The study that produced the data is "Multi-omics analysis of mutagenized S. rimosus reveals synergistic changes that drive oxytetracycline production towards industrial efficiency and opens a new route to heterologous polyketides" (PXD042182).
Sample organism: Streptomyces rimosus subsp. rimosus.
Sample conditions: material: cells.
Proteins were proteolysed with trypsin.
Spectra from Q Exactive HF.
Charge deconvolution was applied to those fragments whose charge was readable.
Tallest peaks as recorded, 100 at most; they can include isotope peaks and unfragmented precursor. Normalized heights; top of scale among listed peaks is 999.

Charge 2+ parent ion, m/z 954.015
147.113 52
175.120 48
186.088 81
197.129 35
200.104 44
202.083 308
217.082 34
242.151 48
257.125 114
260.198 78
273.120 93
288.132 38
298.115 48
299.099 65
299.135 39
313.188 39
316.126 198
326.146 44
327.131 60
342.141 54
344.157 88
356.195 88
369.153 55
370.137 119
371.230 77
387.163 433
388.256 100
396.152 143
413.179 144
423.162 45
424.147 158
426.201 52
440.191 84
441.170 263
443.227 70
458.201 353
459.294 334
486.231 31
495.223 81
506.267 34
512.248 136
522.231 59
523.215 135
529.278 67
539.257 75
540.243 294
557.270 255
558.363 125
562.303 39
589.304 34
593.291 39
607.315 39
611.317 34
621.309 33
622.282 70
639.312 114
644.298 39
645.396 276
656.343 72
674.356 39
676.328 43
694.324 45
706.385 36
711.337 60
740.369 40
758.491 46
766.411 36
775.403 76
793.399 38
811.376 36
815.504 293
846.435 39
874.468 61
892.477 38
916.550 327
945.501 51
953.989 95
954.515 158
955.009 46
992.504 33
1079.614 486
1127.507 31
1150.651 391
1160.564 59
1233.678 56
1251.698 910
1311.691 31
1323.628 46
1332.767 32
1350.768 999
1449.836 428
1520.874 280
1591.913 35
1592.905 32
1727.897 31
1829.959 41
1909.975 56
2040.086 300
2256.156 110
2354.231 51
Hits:
#1 NSNAAVVTAYTGLSVAQLK [99%]
Chemical formula: C83H139N23O28
Theoretical neutral mass: 1906.0160 Da
Matched intensity: 72%
Protein: Large ribosomal subunit protein uL10 (rplJ, A0ABY3Z5P5)
Species: Streptomyces rimosus
Order taken from the database: N1-S2, G12-L13
Identified fragments: [(147.113, "y1"), (260.198, "y2"), (388.256, "y3"), (459.294, "y4"), (558.363, "y5"), (645.396, "y6"), (815.504, "y8"), (916.550, "y9"), (1079.614, "y10"), (1150.651, "y11"), (1251.698, "y12"), (1350.768, "y13"), (1449.836, "y14"), (1520.874, "y15"), (1591.913, "y16"), (202.083, "b2"), (316.126, "b3"), (387.163, "b4"), (458.201, "b5"), (557.270, "b6"), (656.343, "b7"), (371.230, "y3-NH3"), (1233.678, "y12-H2O"), (1332.767, "y13-H2O"), (298.115, "b3-H2O"), (299.099, "b3-NH3"), (369.153, "b4-H2O"), (370.137, "b4-NH3"), (440.191, "b5-H2O"), (441.170, "b5-NH3"), (539.257, "b6-H2O"), (540.243, "b6-NH3"), (639.312, "b7-NH3"), (288.132, "a3"), (529.278, "a6"), (945.501, "precursor-NH3^2"), (186.088, "int(NA)"), (200.104, "int(AQ)"), (242.151, "int(QL)"), (257.125, "int(NAA)"), (273.120, "int(SNA)"), (313.188, "int(AQL)"), (344.157, "int(SNAA)"), (356.195, "int(NAAV)"), (1592.905, "y16 isotope")]